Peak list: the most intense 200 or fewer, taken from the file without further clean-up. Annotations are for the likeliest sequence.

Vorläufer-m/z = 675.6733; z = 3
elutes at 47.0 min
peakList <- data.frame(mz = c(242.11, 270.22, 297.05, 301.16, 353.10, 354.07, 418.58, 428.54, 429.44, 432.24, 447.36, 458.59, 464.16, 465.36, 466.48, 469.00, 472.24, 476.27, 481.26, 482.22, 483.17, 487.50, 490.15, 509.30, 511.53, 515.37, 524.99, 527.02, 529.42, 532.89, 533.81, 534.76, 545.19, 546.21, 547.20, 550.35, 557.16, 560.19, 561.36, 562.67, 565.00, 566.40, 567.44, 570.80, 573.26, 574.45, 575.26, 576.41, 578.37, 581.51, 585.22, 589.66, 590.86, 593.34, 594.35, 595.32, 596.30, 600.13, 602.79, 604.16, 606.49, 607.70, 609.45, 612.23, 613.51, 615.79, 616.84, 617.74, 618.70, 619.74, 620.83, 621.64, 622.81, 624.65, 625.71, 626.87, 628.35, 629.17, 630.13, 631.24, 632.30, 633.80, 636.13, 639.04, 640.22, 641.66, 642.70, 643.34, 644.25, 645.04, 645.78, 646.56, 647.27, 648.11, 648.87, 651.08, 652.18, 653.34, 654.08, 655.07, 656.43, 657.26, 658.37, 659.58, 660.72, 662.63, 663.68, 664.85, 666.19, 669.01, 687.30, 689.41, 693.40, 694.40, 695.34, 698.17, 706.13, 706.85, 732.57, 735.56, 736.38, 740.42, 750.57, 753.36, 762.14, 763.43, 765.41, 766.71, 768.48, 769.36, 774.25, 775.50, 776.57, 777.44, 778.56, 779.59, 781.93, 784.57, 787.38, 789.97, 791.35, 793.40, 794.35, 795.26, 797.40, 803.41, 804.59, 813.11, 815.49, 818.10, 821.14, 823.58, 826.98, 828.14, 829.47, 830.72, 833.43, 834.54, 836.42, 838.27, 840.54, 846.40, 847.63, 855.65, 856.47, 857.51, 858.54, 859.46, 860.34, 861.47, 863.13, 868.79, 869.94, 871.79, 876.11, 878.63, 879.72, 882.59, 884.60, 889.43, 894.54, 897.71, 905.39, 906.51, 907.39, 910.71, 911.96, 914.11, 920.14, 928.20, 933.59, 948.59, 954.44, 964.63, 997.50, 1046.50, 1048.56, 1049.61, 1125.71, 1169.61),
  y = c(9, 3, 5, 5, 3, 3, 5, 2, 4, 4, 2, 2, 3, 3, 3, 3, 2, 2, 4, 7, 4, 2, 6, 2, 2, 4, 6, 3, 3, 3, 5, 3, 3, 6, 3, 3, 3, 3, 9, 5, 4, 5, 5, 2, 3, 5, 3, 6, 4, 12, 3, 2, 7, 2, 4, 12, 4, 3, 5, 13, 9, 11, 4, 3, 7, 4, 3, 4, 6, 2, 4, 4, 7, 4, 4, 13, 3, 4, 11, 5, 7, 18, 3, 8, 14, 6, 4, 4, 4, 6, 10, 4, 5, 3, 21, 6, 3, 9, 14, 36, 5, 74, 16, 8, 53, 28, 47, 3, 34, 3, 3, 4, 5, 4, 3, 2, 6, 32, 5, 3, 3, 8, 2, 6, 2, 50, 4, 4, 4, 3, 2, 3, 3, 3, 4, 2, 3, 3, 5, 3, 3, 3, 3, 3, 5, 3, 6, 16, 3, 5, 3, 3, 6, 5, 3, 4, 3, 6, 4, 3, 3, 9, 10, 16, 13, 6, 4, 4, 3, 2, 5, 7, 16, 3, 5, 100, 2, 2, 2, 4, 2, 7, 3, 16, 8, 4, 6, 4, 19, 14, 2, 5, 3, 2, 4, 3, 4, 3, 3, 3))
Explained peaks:
- y6, 846.40
- y8, 1046.50
- y12++, 763.43
- y13++, 813.11
- y14++, 878.63
- y15++, 928.20
- b2, 270.22
- b5, 656.43
- b6, 793.40
- b10-H2O++, 581.51
- a2, 242.11
Candidate: [+57.0215]-LVMVRHGESLWNQENR 80%

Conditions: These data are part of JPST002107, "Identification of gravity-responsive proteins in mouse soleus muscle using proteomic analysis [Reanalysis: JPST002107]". The sample was sourced from Mus musculus. The protein sample was treated with trypsin for digestion. Fragmentation: CID; instrument: LTQ Orbitrap Elite. Fragment masses are of low resolution, good to about 0.5 m/z.